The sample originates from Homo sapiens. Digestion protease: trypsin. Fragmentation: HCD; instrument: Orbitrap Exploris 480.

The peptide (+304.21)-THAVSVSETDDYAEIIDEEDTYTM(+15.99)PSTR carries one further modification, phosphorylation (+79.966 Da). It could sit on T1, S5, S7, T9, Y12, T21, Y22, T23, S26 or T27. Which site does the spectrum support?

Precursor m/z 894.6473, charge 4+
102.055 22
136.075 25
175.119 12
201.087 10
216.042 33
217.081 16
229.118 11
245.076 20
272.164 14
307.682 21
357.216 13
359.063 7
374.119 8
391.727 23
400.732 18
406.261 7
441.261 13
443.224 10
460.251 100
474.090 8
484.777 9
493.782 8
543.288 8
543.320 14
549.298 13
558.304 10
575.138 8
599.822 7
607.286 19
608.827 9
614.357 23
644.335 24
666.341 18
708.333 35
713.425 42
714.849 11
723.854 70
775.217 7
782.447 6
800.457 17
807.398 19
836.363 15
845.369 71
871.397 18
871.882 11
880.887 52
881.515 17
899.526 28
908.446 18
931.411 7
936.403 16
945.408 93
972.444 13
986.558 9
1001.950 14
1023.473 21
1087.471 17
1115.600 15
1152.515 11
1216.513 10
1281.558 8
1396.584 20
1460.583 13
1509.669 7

Evidence: b9^2 at 608.827, b10^2 at 666.341 and b11^2 at 723.854. Fits Y12. Does not fit T9. Modification at Y12 explains b10^2 at 666.341, b11^2 at 723.854 and b8 at 1115.600; modification at S7 does not. Looking at b5^2 at 400.732, b11^2 at 723.854 and b6 at 899.526, the match is with Y12, not with S5. The site is Y12, that is, (+304.21)-THAVSVSETDDY(+79.97)AEIIDEEDTYTM(+15.99)PSTR.

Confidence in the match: 0.98
Annotation: imm. E = 102.055; imm. Y = 136.075; y1 = 175.119; AE internal = 201.087; imm. Y(ph) = 216.042; SE internal = 217.081; ID internal = 229.118; DE internal = 245.076; b2^2 = 272.164; b3^2 = 307.682; b4^2 = 357.216; DY(+79.97) internal = 359.063; DEE internal = 374.119; b5-H2O^2 = 391.727; b5^2 = 400.732; b1 = 406.261; b6-H2O^2 = 441.261; y4-NH3 = 443.224; y4 = 460.251; DDY(+79.97) internal = 474.090; b7-H2O^2 = 484.777; b7^2 = 493.782; y5-CH4SO = 543.288; b2 = 543.320; b8-H2O^2 = 549.298; b8^2 = 558.304; TDDY(+79.97) internal = 575.138; b9-H2O^2 = 599.822; y5 = 607.286; b9^2 = 608.827; b3 = 614.357; y6-CH4SO = 644.335; b10^2 = 666.341; y6 = 708.333; b4 = 713.425; b11-H2O^2 = 714.849; b11^2 = 723.854; b5-H2O = 782.447; b5 = 800.457; y7-CH4SO = 807.398; b12-H2O^2 = 836.363; b12^2 = 845.369; y7 = 871.397; b13-H2O^2 = 871.882; b13^2 = 880.887; b6-H2O = 881.515; b6 = 899.526; y8-CH4SO = 908.446; b14-H2O^2 = 936.403; b14^2 = 945.408; y8 = 972.444; b7 = 986.558; b15^2 = 1001.950; y9-CH4SO = 1023.473; y9 = 1087.471; b8 = 1115.600; y10-CH4SO = 1152.515; y10 = 1216.513; y11-CH4SO = 1281.558; y12-CH4SO = 1396.584; y12 = 1460.583; y13-CH4SO = 1509.669